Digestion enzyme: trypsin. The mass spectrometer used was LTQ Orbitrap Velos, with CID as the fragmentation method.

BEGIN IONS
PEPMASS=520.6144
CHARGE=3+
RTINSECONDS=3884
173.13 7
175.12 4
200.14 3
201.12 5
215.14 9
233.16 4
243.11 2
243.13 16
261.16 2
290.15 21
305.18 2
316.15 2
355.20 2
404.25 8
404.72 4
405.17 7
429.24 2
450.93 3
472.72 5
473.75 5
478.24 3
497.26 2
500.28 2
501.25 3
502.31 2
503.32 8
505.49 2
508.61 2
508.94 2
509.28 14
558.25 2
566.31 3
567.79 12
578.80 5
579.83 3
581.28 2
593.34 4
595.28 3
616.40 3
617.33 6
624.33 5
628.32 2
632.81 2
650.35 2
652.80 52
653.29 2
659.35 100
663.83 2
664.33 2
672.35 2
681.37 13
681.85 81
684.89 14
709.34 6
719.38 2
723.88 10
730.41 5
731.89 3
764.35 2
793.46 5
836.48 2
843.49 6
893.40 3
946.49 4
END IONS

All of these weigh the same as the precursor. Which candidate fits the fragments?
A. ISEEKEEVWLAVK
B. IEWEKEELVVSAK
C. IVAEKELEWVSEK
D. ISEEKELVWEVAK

B
Series b and y, matched ions: 2 for A, 12 for B, 1 for C and 2 for D.

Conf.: 99%
Peak labels: y2-H2O 200.14, y2-NH3 201.12, a2 215.14, b2 243.13, y3 305.18, y4 404.25, y8-NH3^2 429.24, b7^2 472.72, y5 503.32, b4 558.25, y10^2 566.31, b9^2 578.80, y6 616.40, b10^2 628.32, y11-H2O^2 650.35, y11^2 659.35, y12^2 723.88